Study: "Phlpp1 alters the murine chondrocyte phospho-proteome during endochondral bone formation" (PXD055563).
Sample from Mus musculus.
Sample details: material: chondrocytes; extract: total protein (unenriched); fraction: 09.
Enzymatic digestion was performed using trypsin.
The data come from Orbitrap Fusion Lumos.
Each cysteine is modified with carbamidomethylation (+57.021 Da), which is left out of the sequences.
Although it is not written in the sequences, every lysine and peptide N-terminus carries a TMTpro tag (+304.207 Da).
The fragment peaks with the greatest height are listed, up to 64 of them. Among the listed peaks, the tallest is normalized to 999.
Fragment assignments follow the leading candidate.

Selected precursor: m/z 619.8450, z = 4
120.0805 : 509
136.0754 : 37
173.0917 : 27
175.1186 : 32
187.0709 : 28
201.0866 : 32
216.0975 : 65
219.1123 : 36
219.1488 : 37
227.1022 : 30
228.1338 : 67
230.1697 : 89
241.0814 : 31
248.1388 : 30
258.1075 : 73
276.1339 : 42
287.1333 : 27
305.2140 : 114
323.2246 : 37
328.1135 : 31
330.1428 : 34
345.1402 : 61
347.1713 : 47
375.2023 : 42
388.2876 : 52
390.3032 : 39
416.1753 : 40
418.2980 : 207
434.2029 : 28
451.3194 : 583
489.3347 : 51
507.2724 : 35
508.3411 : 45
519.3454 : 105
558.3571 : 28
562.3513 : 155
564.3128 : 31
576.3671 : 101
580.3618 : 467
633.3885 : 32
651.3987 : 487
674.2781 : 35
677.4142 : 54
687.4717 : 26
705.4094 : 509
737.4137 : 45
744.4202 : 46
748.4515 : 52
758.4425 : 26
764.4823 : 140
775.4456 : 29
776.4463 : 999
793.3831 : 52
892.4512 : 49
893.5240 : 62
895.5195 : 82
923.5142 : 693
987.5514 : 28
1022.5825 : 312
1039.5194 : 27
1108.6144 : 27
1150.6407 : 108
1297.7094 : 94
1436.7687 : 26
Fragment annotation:
immonium F	120.0805
internal-EA-CO	173.0917
internal-GE	187.0709
internal-EA	201.0866
internal-SQ	216.0975
internal-AF	219.1123
internal-VQ	228.1338
internal-QF-CO	248.1388
internal-QE	258.1075
internal-QF	276.1339
internal-ASQ	287.1333
tag ion	305.2140
internal-SQE	345.1402
internal-QFA	347.1713
internal-FVQ	375.2023
a1	390.3032
internal-ASQE	416.1753
b1	418.2980
internal-QFAS	434.2029
y1	451.3194
b2	519.3454
b3-H2O	558.3571
y2-H2O	562.3513
b3	576.3671
y2	580.3618
y3-H2O	633.3885
y3	651.3987
a4	677.4142
b4	705.4094
a5	748.4515
b5-H2O	758.4425
y4	764.4823
b5	776.4463
y5	893.5240
a6	895.5195
b6	923.5142
b7	1022.5825
y7	1108.6144
b8	1150.6407
b9	1297.7094
y10-H2O	1436.7687
Shortlist:
  ITGEAFVQFASQELAEK (0.99)
Modified residues: only the fixed ones
Molecular formula: C100[13C]14H180N22[15N]4O34
Calculated mass: 2475.3506 Da
Matched intensity: 88%
Cleavages seen: 15 of 16
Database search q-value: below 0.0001
From protein: Heterogeneous nuclear ribonucleoprotein F (Hnrnpf, Q9Z2X1)
Organism: Mus musculus